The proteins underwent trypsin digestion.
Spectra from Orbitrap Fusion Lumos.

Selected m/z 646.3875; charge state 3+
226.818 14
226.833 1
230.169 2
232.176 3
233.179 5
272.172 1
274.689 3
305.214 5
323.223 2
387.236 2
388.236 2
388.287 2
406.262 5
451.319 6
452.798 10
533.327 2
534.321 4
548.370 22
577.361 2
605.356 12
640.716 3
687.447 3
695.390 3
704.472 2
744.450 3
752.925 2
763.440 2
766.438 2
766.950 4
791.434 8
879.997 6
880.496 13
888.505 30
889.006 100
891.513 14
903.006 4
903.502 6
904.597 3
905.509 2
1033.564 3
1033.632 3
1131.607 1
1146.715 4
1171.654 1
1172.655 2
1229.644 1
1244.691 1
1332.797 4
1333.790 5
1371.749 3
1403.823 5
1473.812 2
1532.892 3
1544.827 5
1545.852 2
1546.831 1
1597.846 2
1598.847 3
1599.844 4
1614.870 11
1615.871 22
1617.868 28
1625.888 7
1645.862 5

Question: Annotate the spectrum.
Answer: 451.319 y1+ +K(tmtpro), 548.370 y2+ +P, 274.689 y2++, 704.472 y3+ +R, 904.597 y5+ +SL, 452.798 y5++, 1033.632 y6+ +E, 1146.715 y7+ +L, 1332.797 y8+ +W, 1403.823 y9+ +A, 766.438 y10++ +Q, 406.262 b1+ +(tmtpro)-T, 534.321 b2+ +Q, 605.356 b3+ +A, 791.434 b4+ +W, 1033.564 b6+ +LE, 695.390 b9++ +SLR, 687.447 y3-NH3+, 577.361 a3+, 763.440 a4+, 640.716 precursor-NH3+++, 305.214 tag ion, 1333.790 y8+ isotope

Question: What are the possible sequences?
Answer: (tmtpro)-TQAWLESLRPK(tmtpro) (prob. 0.99)